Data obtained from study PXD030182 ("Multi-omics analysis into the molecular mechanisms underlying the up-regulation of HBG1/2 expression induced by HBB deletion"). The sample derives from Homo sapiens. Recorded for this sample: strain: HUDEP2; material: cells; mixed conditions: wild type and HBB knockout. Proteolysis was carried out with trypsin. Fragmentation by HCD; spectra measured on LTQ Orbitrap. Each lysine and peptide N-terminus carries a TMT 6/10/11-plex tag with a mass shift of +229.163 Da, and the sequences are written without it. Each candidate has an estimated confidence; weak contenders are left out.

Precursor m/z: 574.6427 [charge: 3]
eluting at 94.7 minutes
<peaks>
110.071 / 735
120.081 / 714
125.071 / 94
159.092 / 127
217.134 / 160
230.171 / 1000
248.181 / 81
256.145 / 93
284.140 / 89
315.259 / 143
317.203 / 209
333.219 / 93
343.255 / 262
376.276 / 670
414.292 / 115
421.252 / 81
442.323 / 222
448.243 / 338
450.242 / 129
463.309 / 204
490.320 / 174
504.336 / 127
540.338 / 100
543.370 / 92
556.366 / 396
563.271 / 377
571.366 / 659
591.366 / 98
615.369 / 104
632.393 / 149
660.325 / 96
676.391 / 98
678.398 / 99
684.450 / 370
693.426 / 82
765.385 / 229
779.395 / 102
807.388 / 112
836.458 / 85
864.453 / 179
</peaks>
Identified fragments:
376.276 y1 +K
504.336 y2 +Q
632.393 y3 +Q
317.203 b1 +S
448.243 b2 +M
563.271 b3 +D
660.325 b4 +P
807.388 b5 +F
615.369 y3-NH3
779.395 a5
120.081 immonium F
159.092 immonium W
230.171 cleaved tag
Interpretation: SMDPFPWQQK
Conf.: 0.99
Alternatives: none found
Chemical formula: C74[13C]8H122N16[15N]2O20S | Precursor error: +2.9 ppm | Matched intensity: 44% | Bond coverage: 8 of 9 | Species: Homo sapiens | Residues whose order the peaks leave open: P6-W7